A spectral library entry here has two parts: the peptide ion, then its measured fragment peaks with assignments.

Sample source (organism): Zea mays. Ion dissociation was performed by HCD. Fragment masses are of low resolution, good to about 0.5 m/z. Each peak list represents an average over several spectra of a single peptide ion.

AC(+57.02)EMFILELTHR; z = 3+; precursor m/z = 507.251
136.05	65	?
175.15	319	y1
187.14	32	?
204.12	117	a2
227.15	36	?
233.18	350	?
261.14	258	?
263.43	38	?
270.16	58	?
295.20	50	y2-NH3
319.31	78	?
361.17	119	b3
362.22	49	?
375.21	11	?
390.21	93	?
391.31	26	?
409.22	43	?
413.32	351	y3
416.27	17	?
421.20	178	?
422.19	37	?
458.34	17	?
475.29	58	?
477.32	39	?
482.42	21	?
492.24	70	b4
494.36	10	?
503.31	77	?
504.29	23	?
509.35	61	y4-NH3
526.40	541	y4
540.30	50	?
551.28	17	?
563.34	32	?
566.40	20	?
568.33	82	?
587.43	11	?
611.35	57	a5
621.32	40	b5-H2O
636.48	42	?
638.44	80	y5-NH3
639.35	99	b5
655.44	845	y5
656.44	257	y5 M+1
724.62	61	?
751.49	56	y6-NH3
752.44	72	b6
753.39	29	b6 M+1
768.53	999	y6
769.54	364	y6 M+1
770.55	56	?
794.33	24	?
881.60	394	y7
882.58	163	y7 M+1
1028.66	249	y8
Estimated confidence: 0.99

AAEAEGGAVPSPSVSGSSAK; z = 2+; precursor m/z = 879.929
143.07	52	b2
328.14	31	?
343.10	74	b4
368.12	72	?
383.11	34	?
412.07	18	?
427.08	40	?
440.16	48	?
449.19	42	y5
472.20	58	b5
497.16	70	?
515.12	31	?
529.23	30	b6
536.21	121	y6
537.23	30	y6 M+1
614.21	49	?
615.31	23	?
635.22	45	y7
640.30	55	?
662.12	33	?
685.34	34	?
756.28	64	b9
798.32	22	?
815.32	97	?
816.33	48	?
819.35	192	y9
862.31	56	?
985.45	89	y11-H2O
1003.40	999	y11
1004.37	328	y11 M+1
1102.46	143	y12
1173.53	31	y13
1230.53	74	y14
1287.56	142	y15
1288.58	52	y15 M+1
Estimated confidence: 0.99